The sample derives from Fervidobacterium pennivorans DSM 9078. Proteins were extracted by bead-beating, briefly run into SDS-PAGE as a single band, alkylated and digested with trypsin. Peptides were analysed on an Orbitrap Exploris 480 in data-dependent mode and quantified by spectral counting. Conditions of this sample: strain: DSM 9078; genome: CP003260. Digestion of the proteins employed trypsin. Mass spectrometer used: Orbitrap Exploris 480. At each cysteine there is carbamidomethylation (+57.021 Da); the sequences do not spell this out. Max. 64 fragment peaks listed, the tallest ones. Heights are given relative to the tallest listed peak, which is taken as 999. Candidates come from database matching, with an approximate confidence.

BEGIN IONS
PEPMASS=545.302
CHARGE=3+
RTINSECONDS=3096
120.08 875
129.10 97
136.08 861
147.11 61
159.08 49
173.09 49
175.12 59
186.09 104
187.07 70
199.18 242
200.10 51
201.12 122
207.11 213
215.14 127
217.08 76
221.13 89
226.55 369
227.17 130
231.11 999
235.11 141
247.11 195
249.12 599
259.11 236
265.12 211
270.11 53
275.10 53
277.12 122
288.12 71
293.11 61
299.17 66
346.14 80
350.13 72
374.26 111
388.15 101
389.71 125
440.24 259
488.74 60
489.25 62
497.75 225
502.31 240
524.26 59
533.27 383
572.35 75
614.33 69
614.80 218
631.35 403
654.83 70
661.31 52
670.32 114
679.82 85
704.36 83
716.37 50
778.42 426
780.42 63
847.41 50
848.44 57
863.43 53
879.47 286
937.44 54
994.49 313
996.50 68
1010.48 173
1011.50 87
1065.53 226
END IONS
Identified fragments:
120.08 → imm. F
175.12 → y1
199.18 → a2
227.17 → b2
654.83 → y13++
704.36 → y14++
1010.48 → y9
Proposed sequence: LLVGAAVGTGKDTFER (confidence 90%)
Modified residues: none
Chemical formula: C72H120N20O23
Bond coverage: 4 of 15
Precursor neutral mass: 1632.884 Da